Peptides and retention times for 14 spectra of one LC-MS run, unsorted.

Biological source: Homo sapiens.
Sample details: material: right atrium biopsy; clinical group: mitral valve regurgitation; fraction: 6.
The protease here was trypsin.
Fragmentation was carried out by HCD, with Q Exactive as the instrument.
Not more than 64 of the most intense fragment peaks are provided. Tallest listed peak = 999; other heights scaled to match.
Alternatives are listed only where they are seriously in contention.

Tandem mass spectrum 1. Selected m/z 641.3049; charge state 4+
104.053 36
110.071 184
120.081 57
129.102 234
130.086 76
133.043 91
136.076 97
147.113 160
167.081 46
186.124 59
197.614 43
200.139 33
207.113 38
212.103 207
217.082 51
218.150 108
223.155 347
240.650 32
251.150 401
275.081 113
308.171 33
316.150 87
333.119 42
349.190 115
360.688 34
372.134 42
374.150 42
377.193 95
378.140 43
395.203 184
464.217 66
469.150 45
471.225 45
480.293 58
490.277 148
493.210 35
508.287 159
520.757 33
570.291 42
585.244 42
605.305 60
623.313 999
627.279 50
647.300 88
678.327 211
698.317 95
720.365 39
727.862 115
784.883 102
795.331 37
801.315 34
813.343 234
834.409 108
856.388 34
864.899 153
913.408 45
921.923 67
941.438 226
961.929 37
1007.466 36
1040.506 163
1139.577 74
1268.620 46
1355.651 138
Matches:
- HIGSIDPNC[Carbamidomethyl]NVSEVVKDAYDMAK (confidence 99%)
Peak identities:
ion	m/z
imm M	104.053
imm H	110.071
y1-H2O	129.102
y1-NH3	130.086
imm C(cam)	133.043
imm Y	136.076
y1	147.113
y2-H2O	200.139
internal PN	212.103
internal SE	217.082
y2	218.150
a2	223.155
b2	251.150
internal NC[Carbamidomethyl]	275.081
b3	308.171
internal SID	316.150
y3	349.190
b7++	360.688
internal PNC[Carbamidomethyl]	372.134
internal C[Carbamidomethyl]NV	374.150
b4-H2O	377.193
b4	395.203
y4	464.217
y8++	471.225
a5	480.293
b5-H2O	490.277
b5	508.287
y9++	520.757
y10++	570.291
internal PNC[Carbamidomethyl]NV	585.244
b6-H2O	605.305
b6	623.313
y5	627.279
y17+++	647.300
y12++	678.327
y6	698.317
b7	720.365
y13++	727.862
y14++	784.883
y7-H2O	795.331
y7	813.343
b8	834.409
y15-NH3++	856.388
y15++	864.899
y16-NH3++	913.408
y16++	921.923
y8	941.438
y17-NH3++	961.929
y9	1040.506
y10	1139.577
y11	1268.620
y12	1355.651
Retention time: 50.7 min

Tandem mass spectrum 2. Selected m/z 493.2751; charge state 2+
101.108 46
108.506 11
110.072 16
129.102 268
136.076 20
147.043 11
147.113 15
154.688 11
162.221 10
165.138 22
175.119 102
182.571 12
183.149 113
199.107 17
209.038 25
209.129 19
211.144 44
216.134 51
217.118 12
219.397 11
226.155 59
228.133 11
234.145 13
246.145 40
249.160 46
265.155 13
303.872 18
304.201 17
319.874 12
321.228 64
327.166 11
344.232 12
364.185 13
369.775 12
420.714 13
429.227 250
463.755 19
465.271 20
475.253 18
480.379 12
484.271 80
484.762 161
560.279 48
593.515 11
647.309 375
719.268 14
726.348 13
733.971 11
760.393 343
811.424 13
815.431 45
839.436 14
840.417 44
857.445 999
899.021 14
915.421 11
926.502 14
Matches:
- KPLSQQER (confidence 99%)
Peak identities:
ion	m/z
a1	101.108
y1	175.119
internal PL-CO	183.149
b2-NH3	209.129
internal PL	211.144
b2	226.155
b3-H2O	321.228
y7-NH3++	420.714
y7++	429.227
p-H2O++	484.271
p-NH3++	484.762
y4	560.279
y5	647.309
y6	760.393
b7	811.424
y7-H2O	839.436
y7-NH3	840.417
y7	857.445
Retention time: 4.0 min

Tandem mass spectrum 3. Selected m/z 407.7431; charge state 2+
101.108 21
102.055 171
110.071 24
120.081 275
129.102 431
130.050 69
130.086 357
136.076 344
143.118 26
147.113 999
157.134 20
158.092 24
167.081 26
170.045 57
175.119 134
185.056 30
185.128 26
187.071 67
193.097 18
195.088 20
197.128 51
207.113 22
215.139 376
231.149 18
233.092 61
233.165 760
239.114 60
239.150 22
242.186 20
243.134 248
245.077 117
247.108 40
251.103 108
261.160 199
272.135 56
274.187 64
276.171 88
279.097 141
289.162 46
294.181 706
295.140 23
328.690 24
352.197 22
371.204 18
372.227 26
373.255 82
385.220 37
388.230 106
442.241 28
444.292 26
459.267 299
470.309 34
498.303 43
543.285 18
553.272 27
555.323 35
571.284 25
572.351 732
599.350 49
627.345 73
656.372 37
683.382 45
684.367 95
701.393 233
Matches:
- LELAVNR (confidence 99%)
Peak identities:
ion	m/z
imm E	102.055
y1-NH3	158.092
y1	175.119
a2	215.139
b2	243.134
y2-NH3	272.135
y2	289.162
y3-NH3	371.204
y3	388.230
y4-NH3	442.241
y4	459.267
y5-NH3	555.323
y5	572.351
y6-H2O	683.382
y6-NH3	684.367
y6	701.393
Retention time: 23.7 min

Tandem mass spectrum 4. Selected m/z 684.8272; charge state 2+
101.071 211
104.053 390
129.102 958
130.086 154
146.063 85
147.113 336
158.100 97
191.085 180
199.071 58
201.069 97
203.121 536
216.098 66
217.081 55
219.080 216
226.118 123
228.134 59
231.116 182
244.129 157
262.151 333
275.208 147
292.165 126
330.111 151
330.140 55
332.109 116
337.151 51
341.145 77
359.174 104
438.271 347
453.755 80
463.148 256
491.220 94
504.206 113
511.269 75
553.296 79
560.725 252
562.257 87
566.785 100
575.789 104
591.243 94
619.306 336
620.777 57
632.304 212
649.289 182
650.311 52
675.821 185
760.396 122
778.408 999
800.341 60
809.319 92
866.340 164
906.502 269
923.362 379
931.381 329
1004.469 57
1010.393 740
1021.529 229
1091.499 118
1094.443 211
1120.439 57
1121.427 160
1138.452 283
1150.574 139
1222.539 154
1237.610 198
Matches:
- MSEDKPQDYKK (confidence 99%)
Peak identities:
ion	m/z
imm Q	101.071
imm M	104.053
y1-H2O	129.102
y1-NH3	130.086
y1	147.113
a2	191.085
internal SE-H2O	199.071
b2-H2O	201.069
internal SE	217.081
b2	219.080
internal PQ	226.118
internal DK	244.129
y2	275.208
internal YK	292.165
b3-H2O	330.111
internal SED	332.109
internal PQD	341.145
y3	438.271
y7++	453.755
b4	463.148
internal PQDY	504.206
y8++	511.269
y4	553.296
y9-H2O++	566.785
y9++	575.789
b5	591.243
y10++	619.306
internal PQDYK	632.304
p-H2O++	675.821
y6-H2O	760.396
y6	778.408
y7	906.502
b8	931.381
y8	1021.529
b9	1094.443
y9	1150.574
b10	1222.539
y10	1237.610
Retention time: 8.0 min

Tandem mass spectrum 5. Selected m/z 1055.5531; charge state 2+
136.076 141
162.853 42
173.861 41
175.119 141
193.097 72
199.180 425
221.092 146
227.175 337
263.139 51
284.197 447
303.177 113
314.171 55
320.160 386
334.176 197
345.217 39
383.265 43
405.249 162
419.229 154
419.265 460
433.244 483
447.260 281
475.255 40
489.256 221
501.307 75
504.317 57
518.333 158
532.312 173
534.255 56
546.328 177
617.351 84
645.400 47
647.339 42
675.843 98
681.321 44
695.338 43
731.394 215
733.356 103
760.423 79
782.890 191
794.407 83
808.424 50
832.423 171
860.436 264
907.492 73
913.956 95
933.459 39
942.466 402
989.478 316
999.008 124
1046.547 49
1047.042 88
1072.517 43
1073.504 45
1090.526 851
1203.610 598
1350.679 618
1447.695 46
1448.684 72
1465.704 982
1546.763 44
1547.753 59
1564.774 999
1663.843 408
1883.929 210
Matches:
- IIGYVVDFLTEENKWQR (confidence 99%)
Peak identities:
ion	m/z
imm Y	136.076
y1	175.119
internal GY-CO	193.097
a2	199.180
internal GY	221.092
b2	227.175
internal YV	263.139
b3	284.197
y2	303.177
internal VVD	314.171
internal GYV	320.160
internal IGY	334.176
internal GYVV	419.229
a4	419.265
internal IGYV	433.244
b4	447.260
internal VDFL	475.255
y3	489.256
a5	518.333
b5	546.328
y4	617.351
b6	645.400
y10++	675.843
y5	731.394
y11++	733.356
b7	760.423
y12++	782.890
y13++	832.423
y6	860.436
b8	907.492
y14++	913.956
y15-H2O++	933.459
y15++	942.466
y7	989.478
y16++	999.008
p-H2O++	1046.547
p-NH3++	1047.042
y8-H2O	1072.517
y8-NH3	1073.504
y8	1090.526
y9	1203.610
y10	1350.679
y11-H2O	1447.695
y11-NH3	1448.684
y11	1465.704
y12-H2O	1546.763
y12-NH3	1547.753
y12	1564.774
y13	1663.843
y15	1883.929
Retention time: 54.5 min

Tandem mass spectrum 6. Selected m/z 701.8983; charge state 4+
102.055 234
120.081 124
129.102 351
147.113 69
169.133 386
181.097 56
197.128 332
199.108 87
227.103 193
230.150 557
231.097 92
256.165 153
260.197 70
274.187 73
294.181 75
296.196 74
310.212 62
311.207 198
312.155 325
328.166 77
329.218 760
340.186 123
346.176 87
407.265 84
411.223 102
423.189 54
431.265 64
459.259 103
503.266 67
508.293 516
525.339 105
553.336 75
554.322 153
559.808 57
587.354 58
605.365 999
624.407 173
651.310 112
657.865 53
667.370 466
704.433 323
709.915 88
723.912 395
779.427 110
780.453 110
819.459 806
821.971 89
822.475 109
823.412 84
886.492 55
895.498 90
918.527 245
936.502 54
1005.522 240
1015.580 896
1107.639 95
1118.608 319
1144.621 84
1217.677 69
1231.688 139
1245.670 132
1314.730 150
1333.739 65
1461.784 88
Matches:
- TKVPVVKEPEPEIITEPVDVPTFLK (confidence 99%)
Peak identities:
ion	m/z
imm E	102.055
imm F	120.081
y1-H2O	129.102
y1	147.113
internal VP-CO	169.133
internal PT-H2O	181.097
internal VP	197.128
internal PT	199.108
internal EP	227.103
b2	230.150
internal TE	231.097
y2	260.197
y5-H2O++	294.181
internal VPV	296.196
b3-H2O	311.207
internal PVD	312.155
internal PTF-H2O	328.166
b3	329.218
internal PEI	340.186
internal PTF	346.176
y3	407.265
internal PVDV	411.223
internal PTFL	459.259
y9++	508.293
b5	525.339
internal PVVKE	553.336
b10++	554.322
y5-H2O	587.354
y5	605.365
b6	624.407
b12++	667.370
y6	704.433
b13++	723.912
b14++	780.453
y7	819.459
b15-H2O++	821.971
b15-H2O++ isotope	822.475
b16-H2O++	886.492
b16++	895.498
y8	918.527
y9	1015.580
b10	1107.639
y10	1144.621
y11	1245.670
b12	1333.739
Retention time: 51.9 min

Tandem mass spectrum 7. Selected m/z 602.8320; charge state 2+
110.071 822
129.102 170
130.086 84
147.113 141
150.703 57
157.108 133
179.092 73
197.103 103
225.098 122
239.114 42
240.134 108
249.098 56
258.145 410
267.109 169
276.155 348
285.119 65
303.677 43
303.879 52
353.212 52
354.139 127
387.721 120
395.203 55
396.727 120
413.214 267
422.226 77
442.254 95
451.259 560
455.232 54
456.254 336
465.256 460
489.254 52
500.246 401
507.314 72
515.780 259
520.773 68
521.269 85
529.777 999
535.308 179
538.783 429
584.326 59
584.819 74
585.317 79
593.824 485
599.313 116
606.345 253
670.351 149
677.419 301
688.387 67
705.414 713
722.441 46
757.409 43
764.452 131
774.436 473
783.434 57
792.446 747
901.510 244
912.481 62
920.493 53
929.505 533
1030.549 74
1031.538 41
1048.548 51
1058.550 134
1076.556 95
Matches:
- RQHLAVSHEK (confidence 99%)
Peak identities:
ion	m/z
imm H	110.071
y1-H2O	129.102
y1-NH3	130.086
y1	147.113
internal SH-CO	197.103
internal SH	225.098
internal HE-CO	239.114
internal HE-H2O	249.098
y2-H2O	258.145
internal HE	267.109
y2	276.155
b5++	303.677
b6++	353.212
internal SHE	354.139
b7-H2O++	387.721
y3-H2O	395.203
b7++	396.727
y3	413.214
b3	422.226
b8-H2O++	456.254
b8++	465.256
y4	500.246
a4	507.314
y9-H2O++	515.780
b9-H2O++	520.773
b9-NH3++	521.269
b9++	529.777
b4	535.308
p-H2O++	593.824
y5	599.313
b5	606.345
y6	670.351
a6	677.419
b6-NH3	688.387
b6	705.414
a7	764.452
b7-H2O	774.436
y7	783.434
b7	792.446
a8	901.510
b8-NH3	912.481
y8	920.493
b8	929.505
y9-H2O	1030.549
y9	1048.548
b9	1058.550
Retention time: 5.1 min

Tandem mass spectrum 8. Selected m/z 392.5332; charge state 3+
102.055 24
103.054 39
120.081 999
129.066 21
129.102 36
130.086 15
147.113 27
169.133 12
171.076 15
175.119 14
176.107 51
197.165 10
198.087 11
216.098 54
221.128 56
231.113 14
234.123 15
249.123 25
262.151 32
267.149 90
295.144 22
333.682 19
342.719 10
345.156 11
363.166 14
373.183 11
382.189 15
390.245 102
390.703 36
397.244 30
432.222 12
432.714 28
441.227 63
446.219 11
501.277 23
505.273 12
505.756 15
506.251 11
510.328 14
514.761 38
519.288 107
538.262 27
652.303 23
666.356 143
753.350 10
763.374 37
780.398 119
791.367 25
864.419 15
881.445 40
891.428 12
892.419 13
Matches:
- FFTNFESRK (confidence 99%)
Peak identities:
ion	m/z
imm E	102.055
imm F	120.081
y1-H2O	129.102
y1-NH3	130.086
y1	147.113
internal TN-H2O	198.087
internal TN	216.098
internal FT-CO	221.128
internal FT-H2O	231.113
internal FT	249.123
a2	267.149
b2	295.144
y5++	333.682
internal FTN-H2O	345.156
internal FTN	363.166
internal ESR	373.183
y6-NH3++	382.189
y3	390.245
y6++	390.703
y7-H2O++	432.222
y7-NH3++	432.714
y7++	441.227
y4-H2O	501.277
y8-H2O++	505.756
y8-NH3++	506.251
y8++	514.761
y4	519.288
y5	666.356
y6-NH3	763.374
y6	780.398
y7-NH3	864.419
y7	881.445
Retention time: 25.9 min

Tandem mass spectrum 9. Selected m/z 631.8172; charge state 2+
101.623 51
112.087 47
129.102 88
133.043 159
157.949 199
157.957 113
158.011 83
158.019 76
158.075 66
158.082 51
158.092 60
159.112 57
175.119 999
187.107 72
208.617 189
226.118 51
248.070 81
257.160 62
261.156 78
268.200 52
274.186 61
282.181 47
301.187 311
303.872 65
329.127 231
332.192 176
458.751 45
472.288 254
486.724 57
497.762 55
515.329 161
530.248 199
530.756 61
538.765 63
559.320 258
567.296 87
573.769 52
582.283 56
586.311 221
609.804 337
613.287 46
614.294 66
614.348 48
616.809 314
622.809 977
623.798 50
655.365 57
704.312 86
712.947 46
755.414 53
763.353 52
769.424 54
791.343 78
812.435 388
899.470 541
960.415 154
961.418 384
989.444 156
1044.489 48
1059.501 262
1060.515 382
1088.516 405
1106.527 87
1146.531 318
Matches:
- VSC[Carbamidomethyl]SGGRSPTVR (confidence 99%)
Peak identities:
ion	m/z
imm R-NH3	112.087
imm C(cam)	133.043
y1-NH3	158.092
a2	159.112
y1	175.119
b2	187.107
internal SC[Carbamidomethyl]	248.070
y2-NH3	257.160
y2	274.186
b3-H2O	329.127
y9++	458.751
y4	472.288
y10-NH3++	530.248
y10++	538.765
y5	559.320
y11-NH3++	573.769
y11++	582.283
p-H2O++	622.809
b7	704.312
y7-NH3	755.414
a8	763.353
b8	791.343
y8-NH3	812.435
y9-NH3	899.470
b10	989.444
y10-NH3	1059.501
a11	1060.515
b11	1088.516
y11-NH3	1146.531
Retention time: 8.1 min

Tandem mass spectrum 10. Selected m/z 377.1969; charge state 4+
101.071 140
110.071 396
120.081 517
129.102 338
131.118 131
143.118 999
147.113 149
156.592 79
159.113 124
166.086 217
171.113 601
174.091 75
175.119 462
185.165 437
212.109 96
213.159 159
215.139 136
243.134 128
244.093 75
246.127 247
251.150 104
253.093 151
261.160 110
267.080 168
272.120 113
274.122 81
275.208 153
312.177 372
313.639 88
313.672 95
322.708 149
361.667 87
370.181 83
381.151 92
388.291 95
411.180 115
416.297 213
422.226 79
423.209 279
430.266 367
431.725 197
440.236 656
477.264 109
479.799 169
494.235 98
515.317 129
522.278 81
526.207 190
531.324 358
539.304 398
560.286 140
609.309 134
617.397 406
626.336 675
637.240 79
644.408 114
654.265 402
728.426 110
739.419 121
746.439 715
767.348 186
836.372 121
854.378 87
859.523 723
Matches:
- LC[Carbamidomethyl]LHDQLSVQHR (confidence 99%)
Peak identities:
ion	m/z
imm Q	101.071
imm H	110.071
y2++	156.592
y1	175.119
y3-NH3++	212.109
a2	246.127
b2	274.122
y2	312.177
y5++	313.672
internal HDQ	381.151
internal C[Carbamidomethyl]LH	411.180
y3-H2O	422.226
y3-NH3	423.209
y3	440.236
internal LHDQ	494.235
y4-NH3	522.278
internal C[Carbamidomethyl]LHD	526.207
y4	539.304
y9++	560.286
y5-NH3	609.309
y5	626.336
y6	739.419
b6	767.348
Retention time: 21.6 min

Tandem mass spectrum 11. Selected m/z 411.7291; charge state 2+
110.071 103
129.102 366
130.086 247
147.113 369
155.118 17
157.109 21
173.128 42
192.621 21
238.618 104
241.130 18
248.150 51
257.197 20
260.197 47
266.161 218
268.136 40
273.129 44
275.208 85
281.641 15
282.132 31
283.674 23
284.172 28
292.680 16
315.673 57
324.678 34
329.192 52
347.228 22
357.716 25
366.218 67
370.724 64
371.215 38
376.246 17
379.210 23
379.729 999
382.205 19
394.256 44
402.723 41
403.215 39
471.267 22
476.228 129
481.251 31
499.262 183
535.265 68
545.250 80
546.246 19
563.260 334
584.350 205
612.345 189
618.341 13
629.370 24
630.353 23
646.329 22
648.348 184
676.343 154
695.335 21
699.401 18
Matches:
- RTAM[Oxidation]SIK (confidence 98%)
Peak identities:
ion	m/z
y1-H2O	129.102
y1-NH3	130.086
y1	147.113
b4++	238.618
b2-NH3	241.130
y2	260.197
b5-H2O++	273.129
b5++	282.132
b3	329.192
y3	347.228
p-CH4SO++	379.729
p-H2O++	402.723
p-NH3++	403.215
b4	476.228
b5-CH4SO	499.262
a5	535.265
b5-H2O	545.250
b5	563.260
b6-CH4SO	612.345
a6	648.348
b6	676.343
Retention time: 0.6 min

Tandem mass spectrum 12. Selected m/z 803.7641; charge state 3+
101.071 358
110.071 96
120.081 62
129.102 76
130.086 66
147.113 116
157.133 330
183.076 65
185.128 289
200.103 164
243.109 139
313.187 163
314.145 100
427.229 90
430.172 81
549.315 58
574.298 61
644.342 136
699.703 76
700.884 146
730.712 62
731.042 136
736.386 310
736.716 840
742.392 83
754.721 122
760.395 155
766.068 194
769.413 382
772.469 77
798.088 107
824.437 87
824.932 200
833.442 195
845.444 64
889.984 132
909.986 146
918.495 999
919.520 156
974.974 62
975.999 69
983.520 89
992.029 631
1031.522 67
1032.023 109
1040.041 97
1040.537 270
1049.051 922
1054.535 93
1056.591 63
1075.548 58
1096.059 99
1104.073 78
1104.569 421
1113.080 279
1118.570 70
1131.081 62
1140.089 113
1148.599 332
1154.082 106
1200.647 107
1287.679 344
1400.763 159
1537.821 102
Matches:
- IAQNFGLQHLSSGHFLRENIK (confidence 99%)
Peak identities:
ion	m/z
imm Q	101.071
imm H	110.071
imm F	120.081
y1-H2O	129.102
y1-NH3	130.086
y1	147.113
a2	157.133
b2	185.128
internal AQ	200.103
internal QN	243.109
b3	313.187
internal AQN	314.145
b4	427.229
b5	574.298
y11++	644.342
y18+++	699.703
y12++	700.884
y19+++	742.392
y20+++	766.068
y13++	769.413
y6	772.469
p-NH3+++	798.088
y14-H2O++	824.437
y14-NH3++	824.932
y14++	833.442
y15++	889.984
y16-NH3++	909.986
y16++	918.495
y17-NH3++	983.520
y17++	992.029
y18-H2O++	1040.041
y18-NH3++	1040.537
y18++	1049.051
y8	1056.591
b19++	1075.548
y19-H2O++	1104.073
y19-NH3++	1104.569
y19++	1113.080
y20-NH3++	1140.089
y20++	1148.599
y10	1200.647
y11	1287.679
y12	1400.763
y13	1537.821
Retention time: 37.6 min

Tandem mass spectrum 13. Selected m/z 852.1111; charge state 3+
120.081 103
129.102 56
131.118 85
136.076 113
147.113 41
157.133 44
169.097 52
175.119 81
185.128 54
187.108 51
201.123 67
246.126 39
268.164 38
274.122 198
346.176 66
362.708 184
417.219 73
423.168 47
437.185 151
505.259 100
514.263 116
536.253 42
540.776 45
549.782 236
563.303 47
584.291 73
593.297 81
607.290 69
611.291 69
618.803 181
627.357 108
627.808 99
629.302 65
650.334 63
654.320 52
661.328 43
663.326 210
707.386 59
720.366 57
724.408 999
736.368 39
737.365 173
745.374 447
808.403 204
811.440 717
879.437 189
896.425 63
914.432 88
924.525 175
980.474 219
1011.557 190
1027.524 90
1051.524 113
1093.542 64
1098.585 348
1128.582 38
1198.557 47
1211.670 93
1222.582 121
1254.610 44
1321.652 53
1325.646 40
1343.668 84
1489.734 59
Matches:
- NIHTYPSTLASSALSSLSPPINQR (confidence 99%)
Peak identities:
ion	m/z
imm Y	136.076
internal LA-CO	157.133
y1	175.119
internal LA	185.128
internal LS	201.123
y6++	362.708
y3	417.219
b9-H2O++	505.259
b9++	514.263
b10-H2O++	540.776
b10++	549.782
b11-H2O++	584.291
b11++	593.297
b5-H2O	611.291
y5	627.357
b12-H2O++	627.808
b5	629.302
b13-H2O++	663.326
y6-NH3	707.386
b14-NH3++	720.366
y6	724.408
y7	811.440
b8-H2O	896.425
b8	914.432
y8	924.525
y9	1011.557
b9	1027.524
y10	1098.585
y11	1211.670
b12-H2O	1254.610
b13-H2O	1325.646
b13	1343.668
Retention time: 51.0 min

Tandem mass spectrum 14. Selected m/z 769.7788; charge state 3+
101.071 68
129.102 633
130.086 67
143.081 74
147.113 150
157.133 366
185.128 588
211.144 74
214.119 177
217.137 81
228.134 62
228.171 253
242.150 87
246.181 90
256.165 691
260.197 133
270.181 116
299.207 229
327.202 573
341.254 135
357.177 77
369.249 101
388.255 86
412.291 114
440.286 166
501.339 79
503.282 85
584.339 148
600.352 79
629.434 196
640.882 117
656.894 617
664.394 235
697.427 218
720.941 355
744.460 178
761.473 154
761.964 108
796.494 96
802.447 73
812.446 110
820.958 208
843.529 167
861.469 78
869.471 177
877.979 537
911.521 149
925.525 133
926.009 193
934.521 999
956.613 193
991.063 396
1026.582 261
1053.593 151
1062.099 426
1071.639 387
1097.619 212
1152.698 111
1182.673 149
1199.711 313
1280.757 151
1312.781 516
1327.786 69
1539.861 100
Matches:
- IAAAILNTPDLRKQWLQEVK (confidence 99%)
Peak identities:
ion	m/z
imm Q	101.071
y1-H2O	129.102
y1-NH3	130.086
internal AA	143.081
y1	147.113
a2	157.133
b2	185.128
internal AAA	214.119
internal LN	228.134
a3	228.171
internal LQ	242.150
y2	246.181
b3	256.165
a4	299.207
b4	327.202
internal QEV	357.177
internal AAIL	369.249
a5	412.291
b5	440.286
y4	503.282
y10++	664.394
y6	802.447
y13-NH3++	812.446
y13++	820.958
y14-NH3++	869.471
y14++	877.979
y15-H2O++	925.525
y15-NH3++	926.009
y15++	934.521
y16++	991.063
y17++	1026.582
y18-NH3++	1053.593
y18++	1062.099
y19++	1097.619
y10	1327.786
y12	1539.861
Retention time: 49.2 min